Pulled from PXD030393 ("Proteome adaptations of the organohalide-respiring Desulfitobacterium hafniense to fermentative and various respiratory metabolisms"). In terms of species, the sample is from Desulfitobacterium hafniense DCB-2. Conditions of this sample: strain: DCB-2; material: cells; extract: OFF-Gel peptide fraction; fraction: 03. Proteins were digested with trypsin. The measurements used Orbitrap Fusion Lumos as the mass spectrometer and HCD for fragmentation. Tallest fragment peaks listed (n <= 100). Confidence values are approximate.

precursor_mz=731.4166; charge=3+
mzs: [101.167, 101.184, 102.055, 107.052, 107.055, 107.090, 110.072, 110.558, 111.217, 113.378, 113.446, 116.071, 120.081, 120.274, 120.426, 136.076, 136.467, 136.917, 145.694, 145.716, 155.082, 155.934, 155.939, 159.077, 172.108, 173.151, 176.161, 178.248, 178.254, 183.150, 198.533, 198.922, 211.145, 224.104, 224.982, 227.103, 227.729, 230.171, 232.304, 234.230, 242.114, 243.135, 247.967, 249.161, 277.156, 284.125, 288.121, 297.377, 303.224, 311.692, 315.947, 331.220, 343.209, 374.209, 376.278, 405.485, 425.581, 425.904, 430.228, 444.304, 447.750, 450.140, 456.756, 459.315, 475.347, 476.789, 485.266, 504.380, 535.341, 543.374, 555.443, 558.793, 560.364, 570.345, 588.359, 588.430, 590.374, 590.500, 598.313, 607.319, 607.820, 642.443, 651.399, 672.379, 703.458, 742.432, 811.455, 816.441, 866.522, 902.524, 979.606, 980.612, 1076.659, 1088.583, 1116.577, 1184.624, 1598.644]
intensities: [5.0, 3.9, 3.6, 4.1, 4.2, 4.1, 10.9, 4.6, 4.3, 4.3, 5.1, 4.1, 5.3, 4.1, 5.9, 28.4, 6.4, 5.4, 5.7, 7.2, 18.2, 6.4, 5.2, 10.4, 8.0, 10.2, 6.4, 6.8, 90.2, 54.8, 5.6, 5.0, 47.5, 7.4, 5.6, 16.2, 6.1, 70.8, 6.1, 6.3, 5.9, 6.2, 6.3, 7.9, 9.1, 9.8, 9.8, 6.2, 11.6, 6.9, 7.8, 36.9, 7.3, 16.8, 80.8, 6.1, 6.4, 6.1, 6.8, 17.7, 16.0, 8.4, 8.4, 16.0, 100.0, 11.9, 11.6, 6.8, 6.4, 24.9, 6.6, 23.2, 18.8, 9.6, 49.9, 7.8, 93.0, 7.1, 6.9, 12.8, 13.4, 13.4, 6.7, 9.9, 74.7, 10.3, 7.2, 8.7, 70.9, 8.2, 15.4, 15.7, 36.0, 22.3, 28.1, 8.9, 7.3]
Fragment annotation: y1 = 376.278, y2 = 475.347, y3 = 590.374, y4 = 703.458, y5 = 866.522, y6 = 979.606, y7 = 1076.659, b2 = 459.315, b3 = 588.359, b4++ = 343.209, b5 = 742.432, b9 = 1116.577, b9++ = 558.793, b10++ = 607.319, b3-H2O = 570.345, b6-H2O = 811.455, b7-H2O++ = 456.756, b8-H2O++ = 485.266, b10-H2O++ = 598.313, a3 = 560.364, a9 = 1088.583, internal PG = 155.082, internal TG = 159.077, internal PL-CO = 183.150, internal PL = 211.145, internal PGS-H2O = 224.104, internal EP = 227.103, internal PGS = 242.114, internal LY-CO = 249.161, internal LY = 277.156, internal EPG = 284.125, internal TGE = 288.121, internal PLY = 374.209, Imm-E = 102.055, Imm-Y = 136.076, intact tag = 230.171, b10++ iso1 = 607.820, y6 iso1 = 980.612
ID: TK(+229.16)EPGSTGEPLYLDVK(+229.16)
Est. probability: 99%
Modified residues: a TMT 6/10/11-plex tag on K2 and a TMT 6/10/11-plex tag on K16 | Molecular formula: C93[13C]8H164N20[15N]2O31 | Theoretical neutral mass: 2191.2142 Da | Precursor mass error: +6.3 ppm | Intensity explained: 66% | Backbone bonds with an ion: 11 of 15 | Source protein: Pyruvate:ferredoxin oxidoreductase (Dhaf_0054, B8FY18) | Position in protein: 329-344 | Species: Desulfitobacterium hafniense | Neutral mass: 2191.228 Da | Stretches of unproven order: T1-K2, S6-E9